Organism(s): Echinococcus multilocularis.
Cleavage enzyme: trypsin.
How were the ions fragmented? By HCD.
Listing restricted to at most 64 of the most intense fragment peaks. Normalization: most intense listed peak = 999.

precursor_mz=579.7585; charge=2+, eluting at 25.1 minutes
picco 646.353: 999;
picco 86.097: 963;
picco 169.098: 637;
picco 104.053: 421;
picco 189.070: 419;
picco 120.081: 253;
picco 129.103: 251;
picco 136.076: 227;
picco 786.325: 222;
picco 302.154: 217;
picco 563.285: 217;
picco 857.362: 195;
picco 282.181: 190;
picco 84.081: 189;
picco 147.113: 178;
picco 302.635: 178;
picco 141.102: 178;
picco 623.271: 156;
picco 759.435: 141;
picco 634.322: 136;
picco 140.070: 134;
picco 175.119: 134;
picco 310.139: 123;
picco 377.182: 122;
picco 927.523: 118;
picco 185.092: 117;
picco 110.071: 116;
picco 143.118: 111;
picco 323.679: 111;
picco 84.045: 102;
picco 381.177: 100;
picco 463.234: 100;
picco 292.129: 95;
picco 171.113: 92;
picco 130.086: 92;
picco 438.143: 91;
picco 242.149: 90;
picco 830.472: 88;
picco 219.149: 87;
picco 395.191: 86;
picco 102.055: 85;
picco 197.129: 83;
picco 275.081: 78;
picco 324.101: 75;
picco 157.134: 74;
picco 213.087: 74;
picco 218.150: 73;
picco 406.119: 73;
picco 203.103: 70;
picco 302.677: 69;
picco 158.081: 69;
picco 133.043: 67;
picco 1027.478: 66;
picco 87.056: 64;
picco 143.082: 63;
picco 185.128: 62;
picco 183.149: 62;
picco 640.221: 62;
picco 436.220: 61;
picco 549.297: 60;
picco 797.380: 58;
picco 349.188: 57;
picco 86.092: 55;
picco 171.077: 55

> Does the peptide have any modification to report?
Yes, this peptide has carbamidomethylation on C6.

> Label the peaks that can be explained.
84.081 immonium K-NH3, 86.097 immonium L/I, 87.056 immonium N, 104.053 immonium M, 129.103 y1-H2O, 130.086 y1-NH3, 133.043 immonium C(cam), 136.076 immonium Y, 147.113 y1, 189.070 b2, 218.150 y2, 242.149 internal GLA, 302.154 b3, 349.188 y3, 406.119 internal C(+57.02)NM, 438.143 internal YC(+57.02)N, 463.234 y4, 623.271 y5, 786.325 y6, 857.362 y7, 1027.478 y9

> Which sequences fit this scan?
MGLAYC(+57.02)NMAK
Certainty: 99%

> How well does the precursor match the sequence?
The calculated m/z equals 579.7589; accordingly, the error equals -0.6 ppm.

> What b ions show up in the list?
b2 and b3.

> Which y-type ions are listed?
y1, y2, y3, y4, y5, y6, y7 and y9.

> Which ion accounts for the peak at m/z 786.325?
The ion observed at m/z 786.325 is y6. It represents the last 6 residues (YCNMAK), charge 1+.